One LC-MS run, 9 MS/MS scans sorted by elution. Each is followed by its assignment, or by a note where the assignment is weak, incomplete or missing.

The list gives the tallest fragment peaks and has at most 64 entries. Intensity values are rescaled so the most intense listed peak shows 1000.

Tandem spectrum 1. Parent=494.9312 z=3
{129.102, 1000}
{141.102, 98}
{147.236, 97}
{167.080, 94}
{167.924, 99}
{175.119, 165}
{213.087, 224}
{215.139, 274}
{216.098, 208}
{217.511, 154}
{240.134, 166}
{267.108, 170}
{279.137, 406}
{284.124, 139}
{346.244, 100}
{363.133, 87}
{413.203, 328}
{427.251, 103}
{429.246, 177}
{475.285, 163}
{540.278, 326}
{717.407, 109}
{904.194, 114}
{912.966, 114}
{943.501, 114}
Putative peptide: KPDAQPEELEKAK, probability 0.90
Precursor error: -0.5 ppm
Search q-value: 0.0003
Peak assignments: y3 346.244 | y4 475.285 | y6 717.407 | y8 943.501 | b5 540.278 | y1-H2O 129.102

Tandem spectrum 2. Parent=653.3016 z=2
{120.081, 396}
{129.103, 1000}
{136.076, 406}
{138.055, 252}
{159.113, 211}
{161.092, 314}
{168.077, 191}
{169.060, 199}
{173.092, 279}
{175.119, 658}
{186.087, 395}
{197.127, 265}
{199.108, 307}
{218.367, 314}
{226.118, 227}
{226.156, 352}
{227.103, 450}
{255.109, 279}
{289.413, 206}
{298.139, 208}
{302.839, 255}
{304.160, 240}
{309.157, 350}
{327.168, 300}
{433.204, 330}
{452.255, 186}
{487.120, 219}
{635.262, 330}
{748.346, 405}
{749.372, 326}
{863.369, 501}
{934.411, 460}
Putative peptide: QGSVADLSDEER, probability 0.99
Precursor error: +3.2 ppm
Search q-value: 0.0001
Peak assignments: y1 175.119 | y2 304.160 | y3 433.204 | y5 635.262 | y6 748.346 | y7 863.369 | y8 934.411 | b2 186.087 | b2-H2O 168.077 | b2-NH3 169.060 | b3-H2O 255.109

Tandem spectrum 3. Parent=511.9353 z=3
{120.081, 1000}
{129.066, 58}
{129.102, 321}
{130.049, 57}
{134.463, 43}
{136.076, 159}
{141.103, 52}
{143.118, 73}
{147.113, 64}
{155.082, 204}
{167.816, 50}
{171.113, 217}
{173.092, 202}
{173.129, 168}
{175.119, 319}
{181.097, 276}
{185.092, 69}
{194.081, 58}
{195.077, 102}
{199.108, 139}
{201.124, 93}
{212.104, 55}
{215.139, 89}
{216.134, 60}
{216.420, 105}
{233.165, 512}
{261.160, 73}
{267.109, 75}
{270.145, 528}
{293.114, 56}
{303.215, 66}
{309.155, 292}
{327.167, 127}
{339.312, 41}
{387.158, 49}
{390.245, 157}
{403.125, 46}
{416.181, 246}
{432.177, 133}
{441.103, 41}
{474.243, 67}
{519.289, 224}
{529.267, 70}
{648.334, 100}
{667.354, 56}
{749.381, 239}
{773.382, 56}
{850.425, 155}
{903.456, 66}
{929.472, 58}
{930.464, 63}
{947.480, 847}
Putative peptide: IFPTQPTTEESKR, probability 0.99
Precursor error: +0.4 ppm
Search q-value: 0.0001
Peak assignments: y1 175.119 | y2 303.215 | y3 390.245 | y4 519.289 | y5 648.334 | y6 749.381 | y7 850.425 | y8 947.480 | y8^2 474.243 | b2 261.160 | y8-H2O 929.472 | y8-NH3 930.464 | y9-H2O^2 529.267 | b6-NH3 667.354 | a2 233.165 | int. PT-CO 171.113 | int. PT-H2O 181.097 | int. PT 199.108 | int. SK 216.134 | int. PTQ-H2O 309.155 | int. PTQ 327.167 | imm(F) 120.081

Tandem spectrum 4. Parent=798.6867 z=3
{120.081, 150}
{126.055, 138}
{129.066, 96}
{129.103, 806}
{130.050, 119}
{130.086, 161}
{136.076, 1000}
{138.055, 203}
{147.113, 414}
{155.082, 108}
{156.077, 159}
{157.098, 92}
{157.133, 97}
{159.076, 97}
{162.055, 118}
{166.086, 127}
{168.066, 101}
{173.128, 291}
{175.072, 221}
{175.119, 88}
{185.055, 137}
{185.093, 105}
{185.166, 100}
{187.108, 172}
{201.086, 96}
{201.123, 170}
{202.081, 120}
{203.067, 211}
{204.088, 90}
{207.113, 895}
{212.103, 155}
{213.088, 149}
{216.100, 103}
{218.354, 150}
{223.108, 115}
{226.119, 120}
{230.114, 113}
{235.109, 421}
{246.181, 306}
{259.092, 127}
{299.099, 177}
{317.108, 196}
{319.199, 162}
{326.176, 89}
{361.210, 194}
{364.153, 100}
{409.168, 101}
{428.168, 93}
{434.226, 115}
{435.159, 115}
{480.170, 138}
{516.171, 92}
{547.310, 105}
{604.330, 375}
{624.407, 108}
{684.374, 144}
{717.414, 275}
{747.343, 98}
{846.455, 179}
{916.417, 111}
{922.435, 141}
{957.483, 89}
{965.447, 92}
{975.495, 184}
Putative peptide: DSNYASAVEDHYKDDHSVDVK, probability 0.90
Precursor error: -1.0 ppm
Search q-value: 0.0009
Peak assignments: y1 147.113 | y2 246.181 | y3 361.210 | y5 547.310 | y6 684.374 | y16^2 922.435 | b2 203.067 | b3 317.108 | b4 480.170 | y1-H2O 129.103 | y1-NH3 130.086 | b2-H2O 185.055 | b3-H2O 299.099 | a2 175.072 | int. ASA-H2O 212.103 | int. ASA 230.114 | imm(Y) 136.076

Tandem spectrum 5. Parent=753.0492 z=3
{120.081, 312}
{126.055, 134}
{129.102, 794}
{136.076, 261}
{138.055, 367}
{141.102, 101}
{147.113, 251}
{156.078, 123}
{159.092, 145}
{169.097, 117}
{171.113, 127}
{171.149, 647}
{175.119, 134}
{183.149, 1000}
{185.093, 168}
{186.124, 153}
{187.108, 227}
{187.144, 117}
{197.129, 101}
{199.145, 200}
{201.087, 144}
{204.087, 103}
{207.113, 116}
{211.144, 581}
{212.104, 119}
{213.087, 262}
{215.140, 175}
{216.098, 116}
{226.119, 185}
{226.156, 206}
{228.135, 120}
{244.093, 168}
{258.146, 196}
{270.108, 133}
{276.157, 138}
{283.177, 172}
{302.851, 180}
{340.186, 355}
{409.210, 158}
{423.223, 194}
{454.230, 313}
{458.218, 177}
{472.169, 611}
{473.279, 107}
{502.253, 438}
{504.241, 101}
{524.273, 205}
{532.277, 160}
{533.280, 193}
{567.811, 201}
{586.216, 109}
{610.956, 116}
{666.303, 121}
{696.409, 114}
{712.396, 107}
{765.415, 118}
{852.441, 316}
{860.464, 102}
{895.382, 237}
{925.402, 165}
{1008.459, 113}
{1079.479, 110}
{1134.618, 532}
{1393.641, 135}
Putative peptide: VVPLENPDGSDPGKSGALTFEK, probability 0.90
Precursor error: -0.7 ppm
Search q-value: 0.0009
Peak assignments: y1 147.113 | y2 276.157 | y3 423.223 | y4 524.273 | y7 765.415 | y8 852.441 | y11 1134.618 | y11^2 567.811 | b2 199.145 | y1-H2O 129.102 | y2-H2O 258.146 | a2 171.149 | int. SGA 216.098 | int. PDG 270.108 | int. PGK 283.177 | int. PLE 340.186 | int. PLEN 454.230 | int. PDGSD 472.169 | imm(F) 120.081

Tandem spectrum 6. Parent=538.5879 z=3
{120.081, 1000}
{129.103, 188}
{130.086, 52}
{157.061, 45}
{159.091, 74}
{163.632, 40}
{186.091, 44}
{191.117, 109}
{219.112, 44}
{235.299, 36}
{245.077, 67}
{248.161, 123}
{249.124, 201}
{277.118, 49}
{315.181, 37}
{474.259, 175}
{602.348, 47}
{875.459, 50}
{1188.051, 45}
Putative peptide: FEAFDESWKPETK, probability 0.90
Precursor error: +0.6 ppm
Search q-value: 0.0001
Peak assignments: y2 248.161 | y4 474.259 | y5 602.348 | y7 875.459 | b2 277.118 | y1-H2O 129.103 | y1-NH3 130.086 | a2 249.124 | int. AF-CO 191.117 | int. AF 219.112 | int. DE 245.077 | int. WK 315.181 | imm(F) 120.081 | imm(W) 159.091

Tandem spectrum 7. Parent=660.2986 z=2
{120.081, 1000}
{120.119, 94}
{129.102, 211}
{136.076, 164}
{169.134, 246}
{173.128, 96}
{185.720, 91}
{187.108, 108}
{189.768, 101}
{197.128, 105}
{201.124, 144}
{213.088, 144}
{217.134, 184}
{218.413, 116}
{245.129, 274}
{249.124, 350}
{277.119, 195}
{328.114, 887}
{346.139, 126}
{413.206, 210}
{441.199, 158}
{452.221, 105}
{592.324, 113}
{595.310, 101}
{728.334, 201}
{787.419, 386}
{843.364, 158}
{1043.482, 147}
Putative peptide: FESLDFEYNR, probability 0.85
Precursor error: -0.3 ppm
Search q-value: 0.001
Peak assignments: y3 452.221 | y5 728.334 | y6 843.364 | y8 1043.482 | b2 277.119 | b3-H2O 346.139 | a2 249.124 | imm(F) 120.081 | imm(Y) 136.076

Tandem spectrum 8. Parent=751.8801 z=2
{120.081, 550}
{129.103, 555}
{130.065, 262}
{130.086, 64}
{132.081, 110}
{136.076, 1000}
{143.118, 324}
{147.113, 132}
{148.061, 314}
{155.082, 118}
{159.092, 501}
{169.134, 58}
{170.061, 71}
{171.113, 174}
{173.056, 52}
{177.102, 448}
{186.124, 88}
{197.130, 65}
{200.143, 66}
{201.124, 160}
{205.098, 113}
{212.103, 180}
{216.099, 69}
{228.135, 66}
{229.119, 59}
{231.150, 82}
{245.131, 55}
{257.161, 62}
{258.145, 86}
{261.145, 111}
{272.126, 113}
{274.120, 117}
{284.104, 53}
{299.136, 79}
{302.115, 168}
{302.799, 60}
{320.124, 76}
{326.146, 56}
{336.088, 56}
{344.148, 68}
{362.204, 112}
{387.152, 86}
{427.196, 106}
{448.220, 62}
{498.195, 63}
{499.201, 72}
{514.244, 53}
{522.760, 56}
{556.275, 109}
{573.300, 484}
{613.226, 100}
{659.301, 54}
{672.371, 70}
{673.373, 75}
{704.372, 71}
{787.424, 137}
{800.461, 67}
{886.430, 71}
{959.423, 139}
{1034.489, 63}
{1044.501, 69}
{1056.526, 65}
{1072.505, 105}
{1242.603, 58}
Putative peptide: WGKTGEGEGGIIGIE, probability 0.65
Peak assignments: y1 148.061 | y2 261.145 | y8 787.424 | b10 959.423 | b11 1072.505 | b13 1242.603 | imm(W) 159.092

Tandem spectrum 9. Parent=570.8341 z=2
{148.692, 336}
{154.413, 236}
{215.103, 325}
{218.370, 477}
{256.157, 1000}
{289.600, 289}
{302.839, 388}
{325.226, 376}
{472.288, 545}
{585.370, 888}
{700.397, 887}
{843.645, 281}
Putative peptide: VDLIDLPLSR, probability 0.90
Precursor error: -1.2 ppm
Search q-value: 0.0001
Peak assignments: y4 472.288 | y5 585.370 | y6 700.397 | b2 215.103

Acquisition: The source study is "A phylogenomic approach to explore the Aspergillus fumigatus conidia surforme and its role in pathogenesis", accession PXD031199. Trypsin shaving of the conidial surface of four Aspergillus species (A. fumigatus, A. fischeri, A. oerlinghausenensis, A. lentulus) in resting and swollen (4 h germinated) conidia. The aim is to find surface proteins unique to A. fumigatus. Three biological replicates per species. Proteins were subjected to digestion with trypsin. Analysis was carried out on Q Exactive HF.